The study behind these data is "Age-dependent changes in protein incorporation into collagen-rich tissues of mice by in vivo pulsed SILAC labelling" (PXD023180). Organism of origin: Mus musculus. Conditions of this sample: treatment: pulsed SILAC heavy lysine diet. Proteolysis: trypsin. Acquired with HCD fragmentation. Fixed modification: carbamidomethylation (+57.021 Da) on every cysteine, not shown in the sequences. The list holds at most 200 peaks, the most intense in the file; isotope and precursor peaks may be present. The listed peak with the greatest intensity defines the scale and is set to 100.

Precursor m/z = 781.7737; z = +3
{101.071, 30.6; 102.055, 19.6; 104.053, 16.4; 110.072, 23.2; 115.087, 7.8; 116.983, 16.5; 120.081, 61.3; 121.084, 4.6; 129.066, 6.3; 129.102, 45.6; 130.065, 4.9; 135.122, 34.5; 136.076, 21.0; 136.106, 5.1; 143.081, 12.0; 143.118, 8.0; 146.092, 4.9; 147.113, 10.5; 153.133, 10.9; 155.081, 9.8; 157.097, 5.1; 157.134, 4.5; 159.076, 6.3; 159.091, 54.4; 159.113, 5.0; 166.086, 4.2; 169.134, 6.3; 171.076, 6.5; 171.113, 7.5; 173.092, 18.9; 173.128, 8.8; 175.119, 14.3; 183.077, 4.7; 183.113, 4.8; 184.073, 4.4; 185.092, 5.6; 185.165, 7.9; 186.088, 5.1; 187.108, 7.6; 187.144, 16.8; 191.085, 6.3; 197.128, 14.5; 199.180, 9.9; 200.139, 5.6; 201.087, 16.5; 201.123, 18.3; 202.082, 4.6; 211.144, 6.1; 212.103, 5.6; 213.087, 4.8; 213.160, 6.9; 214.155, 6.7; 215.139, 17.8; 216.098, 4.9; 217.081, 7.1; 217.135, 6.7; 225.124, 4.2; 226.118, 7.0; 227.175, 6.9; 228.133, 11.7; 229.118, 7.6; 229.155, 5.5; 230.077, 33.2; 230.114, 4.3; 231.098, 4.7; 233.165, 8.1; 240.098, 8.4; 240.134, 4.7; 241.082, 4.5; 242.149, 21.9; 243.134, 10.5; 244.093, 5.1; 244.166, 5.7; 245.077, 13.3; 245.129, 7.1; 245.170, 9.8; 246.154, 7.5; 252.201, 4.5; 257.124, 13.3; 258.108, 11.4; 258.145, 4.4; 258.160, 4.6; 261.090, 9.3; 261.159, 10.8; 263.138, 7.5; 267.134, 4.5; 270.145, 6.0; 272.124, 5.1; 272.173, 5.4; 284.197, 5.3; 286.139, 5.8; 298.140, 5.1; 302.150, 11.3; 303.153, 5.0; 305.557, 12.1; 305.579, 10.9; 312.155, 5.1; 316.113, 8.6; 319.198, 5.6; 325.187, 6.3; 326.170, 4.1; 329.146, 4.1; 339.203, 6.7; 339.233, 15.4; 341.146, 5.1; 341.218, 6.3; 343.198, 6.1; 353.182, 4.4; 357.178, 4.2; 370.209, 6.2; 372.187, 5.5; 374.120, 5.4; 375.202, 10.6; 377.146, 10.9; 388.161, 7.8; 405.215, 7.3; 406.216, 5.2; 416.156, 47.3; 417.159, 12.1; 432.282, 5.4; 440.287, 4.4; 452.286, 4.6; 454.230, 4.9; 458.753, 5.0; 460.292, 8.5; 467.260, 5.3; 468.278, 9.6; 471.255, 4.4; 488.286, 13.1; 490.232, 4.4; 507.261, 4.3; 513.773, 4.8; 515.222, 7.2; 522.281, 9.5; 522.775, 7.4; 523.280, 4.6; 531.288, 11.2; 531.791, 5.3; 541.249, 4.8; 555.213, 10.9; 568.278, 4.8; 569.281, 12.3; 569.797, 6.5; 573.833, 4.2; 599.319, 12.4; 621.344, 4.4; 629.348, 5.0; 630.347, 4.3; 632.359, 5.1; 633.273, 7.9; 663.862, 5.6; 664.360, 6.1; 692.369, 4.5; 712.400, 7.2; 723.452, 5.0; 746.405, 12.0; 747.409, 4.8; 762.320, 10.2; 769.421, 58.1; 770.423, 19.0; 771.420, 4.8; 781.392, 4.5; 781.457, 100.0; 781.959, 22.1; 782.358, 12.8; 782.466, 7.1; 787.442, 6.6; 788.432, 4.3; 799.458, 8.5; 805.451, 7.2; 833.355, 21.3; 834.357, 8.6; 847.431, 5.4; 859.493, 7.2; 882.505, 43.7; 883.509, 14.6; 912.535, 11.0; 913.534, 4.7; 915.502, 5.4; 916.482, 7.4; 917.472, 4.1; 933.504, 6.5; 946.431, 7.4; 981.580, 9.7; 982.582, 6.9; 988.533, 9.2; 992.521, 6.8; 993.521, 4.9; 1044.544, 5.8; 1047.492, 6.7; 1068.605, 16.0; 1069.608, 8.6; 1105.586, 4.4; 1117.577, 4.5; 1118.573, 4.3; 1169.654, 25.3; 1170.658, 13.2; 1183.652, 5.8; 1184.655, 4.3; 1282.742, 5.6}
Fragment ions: 153.133: y1 +K[+6.0201], 252.201: y2 +V, 339.233: y3 +S, 468.278: y4 +E, 599.319: y5 +M, 712.400: y6 +L, 769.421: y7 +G, 882.505: y8 +L, 981.580: y9 +V, 1068.605: y10 +S, 1169.654: y11 +T, 1282.742: y12 +L, 692.369: b6, 805.451: b7 +L, 933.504: b8 +Q, 467.260: b8^2+, 531.288: b9^2+ +Q, 135.122: y1-H2O, 136.106: y1-NH3, 245.170: b2-H2O, 246.154: b2-NH3, 787.442: b7-H2O, 915.502: b8-H2O, 916.482: b8-NH3, 1044.544: b9-NH3, 522.281: b9-H2O^2+, 522.775: b9-NH3^2+, 629.348: b11-H2O^2+, 101.071: a1, 284.197: LGL internal, 325.187: TLQ-H2O internal, 329.146: AQE internal, 343.198: TLQ internal, 370.209: LQQ internal, 471.255: TLQQ internal, 102.055: imm(E), 104.053: imm(M), 523.280: b9-NH3^2+ 13C, 531.791: b9^2+ 13C, 770.423: y7 13C, 771.420: y7 13C2, 883.509: y8 13C, 982.582: y9 13C, 1069.608: y10 13C, 1170.658: y11 13C
Call: QK[+6.0201]AQETLQQLTSVLGLMESVK[+6.0201] (confidence 99%)
Chemical formula: C88[13C]12H175N27O34S | Theoretical neutral mass: 2342.2918 Da | Share of listed intensity explained: 26% | Bonds covered: 15 of 20 | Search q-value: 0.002 | Protein: Perilipin-3 (Plin3, Q9DBG5) | Residues: 267-287 | Neutral mass: 2342.299 Da | Residues whose order the peaks leave open: Q1-T6